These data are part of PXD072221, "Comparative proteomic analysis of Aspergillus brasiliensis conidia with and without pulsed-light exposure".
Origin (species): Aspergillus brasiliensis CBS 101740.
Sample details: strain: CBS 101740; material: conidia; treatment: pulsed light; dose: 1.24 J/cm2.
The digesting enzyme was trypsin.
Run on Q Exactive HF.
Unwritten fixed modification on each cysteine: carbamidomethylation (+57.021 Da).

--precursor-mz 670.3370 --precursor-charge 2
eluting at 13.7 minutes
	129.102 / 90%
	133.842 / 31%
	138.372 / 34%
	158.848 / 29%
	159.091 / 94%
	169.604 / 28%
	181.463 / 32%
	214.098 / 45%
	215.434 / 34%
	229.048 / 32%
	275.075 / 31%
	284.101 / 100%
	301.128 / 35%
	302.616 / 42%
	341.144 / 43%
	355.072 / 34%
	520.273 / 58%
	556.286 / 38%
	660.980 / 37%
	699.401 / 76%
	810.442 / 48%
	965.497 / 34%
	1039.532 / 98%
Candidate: WNPDQPTEKPK (confidence 0.60) or another sequence or form (confidence 0.40)
Observed mass: 1338.659 Da
What each peak is:
129.102 y(1)-H2O+
159.091 imm. W
284.101 b(2)-NH3+
301.128 b(2)+
341.144 int(PDQ)
520.273 y(9)++
699.401 y(6)+
810.442 y(7)-NH3+
1039.532 y(9)+